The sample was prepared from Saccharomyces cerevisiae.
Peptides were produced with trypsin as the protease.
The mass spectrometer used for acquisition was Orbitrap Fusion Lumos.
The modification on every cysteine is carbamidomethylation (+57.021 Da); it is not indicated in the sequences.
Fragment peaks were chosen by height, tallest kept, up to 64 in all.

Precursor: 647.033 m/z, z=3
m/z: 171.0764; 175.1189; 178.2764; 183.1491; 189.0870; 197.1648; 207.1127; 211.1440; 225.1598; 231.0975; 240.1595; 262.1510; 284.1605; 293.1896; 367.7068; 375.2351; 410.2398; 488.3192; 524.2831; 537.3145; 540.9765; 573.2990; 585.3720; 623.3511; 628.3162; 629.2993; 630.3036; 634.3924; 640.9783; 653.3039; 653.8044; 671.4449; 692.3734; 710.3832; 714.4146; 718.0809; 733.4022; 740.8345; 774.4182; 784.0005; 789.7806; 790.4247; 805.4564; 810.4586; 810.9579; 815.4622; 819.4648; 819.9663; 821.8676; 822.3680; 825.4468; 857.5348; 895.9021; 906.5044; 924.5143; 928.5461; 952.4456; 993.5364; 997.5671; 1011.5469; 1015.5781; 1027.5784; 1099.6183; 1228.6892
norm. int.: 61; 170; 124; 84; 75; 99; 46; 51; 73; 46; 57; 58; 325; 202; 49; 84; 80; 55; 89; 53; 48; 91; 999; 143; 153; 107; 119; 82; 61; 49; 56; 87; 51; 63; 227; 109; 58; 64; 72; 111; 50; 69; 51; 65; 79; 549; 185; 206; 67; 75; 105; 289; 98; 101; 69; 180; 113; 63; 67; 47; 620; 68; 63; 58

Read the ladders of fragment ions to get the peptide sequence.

Precursor m/z = 647.033, charge = 3+, neutral mass = 1938.077 Da.

With water plus a proton (19.018) as the starting point, the y ladder from the C-terminus reads:
y1 175.1189: +156.1011 = R
y2 262.1510: +87.0321 = S
y3 375.2351: +113.0841 = L/I
y4 488.3192: +113.0841 = L/I
y5 585.3720: +97.0528 = P
y6 714.4146: +129.0426 = E
y7 815.4622: +101.0476 = T
y8 928.5461: +113.0839 = L/I
y9 1015.5781: +87.0320 = S
y11 1228.6892: +213.1111 = possibly G + R, or N + V
From the final y ion to the full peptide (MH+): 710.40 = an unassigned stretch

b-ion series, N-terminus onward, starting at 1.007 (a proton):
b2 189.0870: +188.0797 = possibly G + M, or S + T
b? 825.4468: +636.3598 = an unassigned stretch
b? 924.5143: +99.0675 = V
b? 1011.5469: +87.0326 = S

From b 189.0870, y 1228.6892 and the neutral mass: 522.32 = an unassigned stretch
From b 825.4468, y 1228.6892 and the neutral mass: 114.04 = N

Together the steps give [188.0797 Da][522.32 Da]NVSLTEPLLSR, with each open stretch written as its mass. L stands for leucine or isoleucine, which have the same mass.

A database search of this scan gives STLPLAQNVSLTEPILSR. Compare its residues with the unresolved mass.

The gap of 188.0797 is ST, calculated 188.080.
The gap of 522.32 is LPLAQ, calculated 522.317.
Peptide mass: 1938.079 Da (calculated).

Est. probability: 99%
Ions assigned: y5+ 585.3720; y9+ 1015.5781; y7+ 815.4622; b3-H2O+ 284.1605; y6+ 714.4146; y15++ M+1 819.9663; y5++ 293.1896; y15++ 819.4648; y8+ 928.5461; y1+ 175.1189; int PLAQNV 623.3511; b8+ 825.4468; b9-H2O+ 906.5044; int PLAQN 524.2831; y3+ 375.2351; int LP-CO 183.1491; int PLAQ 410.2398; y15-NH3++ 810.9579; b2+ 189.0870; b9+ 924.5143; y9-H2O+ 997.5671; y15-H2O++ 810.4586; b10-H2O+ 993.5364; b2-H2O+ 171.0764; y2+ 262.1510; y11+ 1228.6892; y4+ 488.3192; int LP 211.1440; b10+ 1011.5469; int TE 231.0975